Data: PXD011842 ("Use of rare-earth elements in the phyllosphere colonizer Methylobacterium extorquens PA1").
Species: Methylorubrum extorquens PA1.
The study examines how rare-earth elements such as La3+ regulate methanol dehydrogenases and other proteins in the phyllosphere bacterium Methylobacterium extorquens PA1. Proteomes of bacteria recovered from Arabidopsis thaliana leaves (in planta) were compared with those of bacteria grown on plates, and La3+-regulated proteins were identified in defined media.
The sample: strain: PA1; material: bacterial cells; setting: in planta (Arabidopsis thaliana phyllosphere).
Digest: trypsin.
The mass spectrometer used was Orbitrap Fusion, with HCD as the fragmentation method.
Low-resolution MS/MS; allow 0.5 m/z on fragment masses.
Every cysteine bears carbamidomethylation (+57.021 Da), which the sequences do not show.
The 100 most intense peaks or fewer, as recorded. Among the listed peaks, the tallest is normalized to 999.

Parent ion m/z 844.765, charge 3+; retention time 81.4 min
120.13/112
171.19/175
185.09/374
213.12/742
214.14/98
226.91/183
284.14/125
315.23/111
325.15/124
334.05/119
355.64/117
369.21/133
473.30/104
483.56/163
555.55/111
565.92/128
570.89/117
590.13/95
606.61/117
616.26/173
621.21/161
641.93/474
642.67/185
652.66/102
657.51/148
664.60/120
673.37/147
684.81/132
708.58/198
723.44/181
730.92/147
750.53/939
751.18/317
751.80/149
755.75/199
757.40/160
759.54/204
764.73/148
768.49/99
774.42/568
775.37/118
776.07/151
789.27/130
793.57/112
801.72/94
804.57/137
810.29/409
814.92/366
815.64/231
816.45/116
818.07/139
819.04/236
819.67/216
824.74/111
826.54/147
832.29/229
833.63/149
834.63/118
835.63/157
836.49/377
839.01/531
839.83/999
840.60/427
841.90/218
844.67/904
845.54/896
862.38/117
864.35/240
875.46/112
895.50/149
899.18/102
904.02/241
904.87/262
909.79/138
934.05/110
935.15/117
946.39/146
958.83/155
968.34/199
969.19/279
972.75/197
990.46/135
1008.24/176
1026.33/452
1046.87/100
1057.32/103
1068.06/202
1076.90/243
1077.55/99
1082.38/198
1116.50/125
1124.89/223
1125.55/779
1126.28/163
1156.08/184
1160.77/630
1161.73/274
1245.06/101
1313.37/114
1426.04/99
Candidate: LVAPTDEEGAFLDREALVACLSR 0.99
PTMs: only the fixed ones | Molecular formula: C109H178N30O37S | Monoisotopic mass: 2531.2690 Da | Matched intensity: 31% | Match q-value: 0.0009 | Observed mass: 2531.273 Da
Labelled peaks: y15^2 839.83 | y20^3 750.53 | y20^2 1125.55 | b2 213.12 | y21^2 1160.77 | y21^3 774.42 | precursor-H2O^3 839.01 | y18^2 1026.33 | a2 185.09 | y19^2 1076.90 | y16^2 904.02 | y17^2 968.34 | b11^2 565.92 | b3 284.14 | F immonium 120.13